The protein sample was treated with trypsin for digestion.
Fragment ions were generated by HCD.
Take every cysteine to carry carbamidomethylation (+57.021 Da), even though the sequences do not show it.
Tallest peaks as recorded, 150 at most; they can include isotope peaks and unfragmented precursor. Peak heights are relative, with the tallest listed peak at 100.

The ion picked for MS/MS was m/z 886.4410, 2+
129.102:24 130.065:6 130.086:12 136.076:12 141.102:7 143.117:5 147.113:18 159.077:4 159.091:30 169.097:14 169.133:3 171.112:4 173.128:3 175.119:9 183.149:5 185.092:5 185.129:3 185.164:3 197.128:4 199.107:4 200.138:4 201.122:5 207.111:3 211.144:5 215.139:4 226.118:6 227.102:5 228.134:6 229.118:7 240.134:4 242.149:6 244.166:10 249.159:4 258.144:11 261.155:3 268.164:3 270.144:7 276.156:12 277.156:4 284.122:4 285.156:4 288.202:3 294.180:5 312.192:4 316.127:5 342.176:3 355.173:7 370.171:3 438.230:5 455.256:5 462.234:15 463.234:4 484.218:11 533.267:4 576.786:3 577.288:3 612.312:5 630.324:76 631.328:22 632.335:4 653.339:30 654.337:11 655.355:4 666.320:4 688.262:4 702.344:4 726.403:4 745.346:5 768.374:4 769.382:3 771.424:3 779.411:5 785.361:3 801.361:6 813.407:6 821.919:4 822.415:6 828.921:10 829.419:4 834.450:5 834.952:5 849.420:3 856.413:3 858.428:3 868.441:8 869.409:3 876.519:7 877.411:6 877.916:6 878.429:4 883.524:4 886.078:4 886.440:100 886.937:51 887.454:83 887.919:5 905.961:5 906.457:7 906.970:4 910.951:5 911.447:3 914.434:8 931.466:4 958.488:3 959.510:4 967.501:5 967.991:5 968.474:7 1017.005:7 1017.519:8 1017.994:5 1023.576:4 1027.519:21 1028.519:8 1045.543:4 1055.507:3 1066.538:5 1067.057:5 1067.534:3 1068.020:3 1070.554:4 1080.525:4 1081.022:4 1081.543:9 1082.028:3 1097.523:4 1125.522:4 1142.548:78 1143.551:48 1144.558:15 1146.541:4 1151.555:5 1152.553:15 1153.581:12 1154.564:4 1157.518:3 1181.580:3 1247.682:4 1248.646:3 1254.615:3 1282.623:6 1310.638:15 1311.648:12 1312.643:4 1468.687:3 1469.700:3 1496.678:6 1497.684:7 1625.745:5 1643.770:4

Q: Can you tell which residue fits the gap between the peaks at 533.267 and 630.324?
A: The two peaks differ by 97.057; this matches proline (P), residue mass 97.053.

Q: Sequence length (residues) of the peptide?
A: 14 residues long.

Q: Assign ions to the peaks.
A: 129.102 is y1-H2O | 130.086 is y1-NH3 | 141.102 is int(PA-CO) | 147.113 is y1 | 159.091 is imm. W | 169.097 is int(PA) | 201.122 is int(DL-CO) | 229.118 is int(DL) | 258.144 is y2-H2O | 276.156 is y2 | 284.122 is int(DPA) | 316.127 is int(WE) | 355.173 is int(PAW) | 462.234 is y3 | 463.234 is y3 13C | 484.218 is int(PAWE) | 533.267 is y4 | 612.312 is y5-H2O | 630.324 is y5 | 631.328 is y5 13C | 632.335 is y5 13C2 | 688.262 is b5 | 745.346 is y6 | 801.361 is b6 | 828.921 is y13++ | 829.419 is y13++ 13C | 858.428 is y7 | 886.440 is prec++ | 886.937 is prec++ 13C | 914.434 is b7 | 1027.519 is b8 | 1028.519 is b8 13C | 1125.522 is b9-NH3 | 1142.548 is b9 | 1143.551 is b9 13C | 1144.558 is b9 13C2 | 1310.638 is b11 | 1311.648 is b11 13C | 1312.643 is b11 13C2 | 1625.745 is b13

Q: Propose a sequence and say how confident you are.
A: DWDRDLLLDPAWEK, 90%